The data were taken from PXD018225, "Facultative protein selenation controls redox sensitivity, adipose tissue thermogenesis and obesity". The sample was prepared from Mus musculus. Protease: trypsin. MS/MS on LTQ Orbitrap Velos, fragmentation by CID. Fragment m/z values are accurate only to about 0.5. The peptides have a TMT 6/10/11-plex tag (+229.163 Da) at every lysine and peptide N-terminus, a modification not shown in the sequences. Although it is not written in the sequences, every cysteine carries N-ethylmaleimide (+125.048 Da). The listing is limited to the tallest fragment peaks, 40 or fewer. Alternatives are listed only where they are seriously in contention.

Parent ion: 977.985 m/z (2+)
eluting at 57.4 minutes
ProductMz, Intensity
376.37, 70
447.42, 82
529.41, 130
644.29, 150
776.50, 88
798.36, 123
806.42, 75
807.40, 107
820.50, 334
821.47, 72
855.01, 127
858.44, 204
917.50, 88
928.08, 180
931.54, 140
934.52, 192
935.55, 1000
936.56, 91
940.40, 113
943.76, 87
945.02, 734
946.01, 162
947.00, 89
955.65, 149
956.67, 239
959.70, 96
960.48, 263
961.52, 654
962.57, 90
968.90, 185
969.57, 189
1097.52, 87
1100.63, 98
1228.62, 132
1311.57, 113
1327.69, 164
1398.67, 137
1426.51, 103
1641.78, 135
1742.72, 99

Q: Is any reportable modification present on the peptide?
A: No.

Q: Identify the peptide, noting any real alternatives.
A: {"LADDVDLEQVANETHG": "99%"}

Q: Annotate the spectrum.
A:
529.41  b(3)
644.29  b(4)
858.44  b(6)
940.40  b(15)(2+)
968.90  precursor-H2O(2+)
1097.52  y(10)
1100.63  b(8)
1228.62  b(9)
1311.57  y(12)
1327.69  b(10)
1398.67  b(11)
1426.51  y(13)
1641.78  b(13)
1742.72  b(14)

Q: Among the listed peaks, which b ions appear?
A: b3, b4, b6, b8, b9, b10, b11, b13, b14 and b15.